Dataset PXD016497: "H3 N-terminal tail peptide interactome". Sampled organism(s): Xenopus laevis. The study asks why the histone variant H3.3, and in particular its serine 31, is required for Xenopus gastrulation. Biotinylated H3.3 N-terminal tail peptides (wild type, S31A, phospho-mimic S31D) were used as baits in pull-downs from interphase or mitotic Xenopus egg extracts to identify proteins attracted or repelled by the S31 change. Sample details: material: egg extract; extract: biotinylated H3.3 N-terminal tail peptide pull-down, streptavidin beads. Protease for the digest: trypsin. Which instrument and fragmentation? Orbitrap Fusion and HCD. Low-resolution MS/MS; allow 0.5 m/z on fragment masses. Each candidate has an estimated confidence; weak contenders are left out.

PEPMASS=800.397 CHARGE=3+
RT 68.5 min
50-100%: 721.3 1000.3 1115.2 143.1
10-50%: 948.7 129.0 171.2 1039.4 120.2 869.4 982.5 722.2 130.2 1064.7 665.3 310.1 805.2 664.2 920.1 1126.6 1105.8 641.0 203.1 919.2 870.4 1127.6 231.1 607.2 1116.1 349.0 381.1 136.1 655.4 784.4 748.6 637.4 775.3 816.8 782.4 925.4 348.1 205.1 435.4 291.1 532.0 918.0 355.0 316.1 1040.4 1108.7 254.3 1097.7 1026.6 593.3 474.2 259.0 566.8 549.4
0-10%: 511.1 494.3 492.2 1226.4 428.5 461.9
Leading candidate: AVTECGTELSSEERNLLSVAYK
Assignment confidence: 99%
PTMs: none
Elemental formula: C101H167N27O38S
Explained intensity: 38%
Backbone bonds with an ion: 10 of 21
From protein: 14-3-3 domain-containing protein (ywhaq.L, A0A974CWM6)
Protein's organism: Xenopus laevis
Order not fixed by the main ion series: A1-V2, S10-V19, Y21-K22
Fragment ions: 310.1 -> y_2; 381.1 -> y_3; 748.6 -> y_13^2; 805.2 -> y_14^2; 869.4 -> y_15^2; 920.1 -> y_16^2; 948.7 -> y_17^2; 1000.3 -> y_18^2; 1064.7 -> y_19^2; 1115.2 -> y_20^2; 171.2 -> b_2; 129.0 -> y_1-H2O; 549.4 -> y_5-H2O; 143.1 -> a_2; 136.1 -> immonium Y